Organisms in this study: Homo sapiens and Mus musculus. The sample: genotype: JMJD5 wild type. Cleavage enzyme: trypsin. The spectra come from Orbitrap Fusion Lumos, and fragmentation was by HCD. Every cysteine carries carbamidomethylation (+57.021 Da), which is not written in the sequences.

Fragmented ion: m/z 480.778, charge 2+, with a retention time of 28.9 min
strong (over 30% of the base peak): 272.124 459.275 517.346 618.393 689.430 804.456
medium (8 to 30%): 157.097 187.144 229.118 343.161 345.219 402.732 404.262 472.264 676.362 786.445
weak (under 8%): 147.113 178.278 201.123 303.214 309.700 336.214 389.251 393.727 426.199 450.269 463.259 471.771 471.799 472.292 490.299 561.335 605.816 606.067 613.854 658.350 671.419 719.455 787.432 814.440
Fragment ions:
ion	m/z
y1 +K	147.113
y2 +R	303.214
y3 +T	404.262
y4 +L	517.346
y5 +T	618.393
y5^2	309.700
y6 +A	689.430
y6^2	345.219
y7 +D	804.456
y7^2	402.732
b1 +(carb)-I	157.097
b2 +D	272.124
b3 +A	343.161
b7	814.440
y6-18	671.419
y6-18^2	336.214
y7-18	786.445
y7-17	787.432
y7-18^2	393.727
b4-18	426.199
parent-18^2	471.771
parent-17^2	472.264
Leading candidate: (carb)-IDATLTRK
Match confidence: probable
Mods: carbamylation on the N-terminus
Backbone bonds with an ion: 7 of 7
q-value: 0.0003
Neutral mass: 959.541 Da
Residues the ladder does not order: none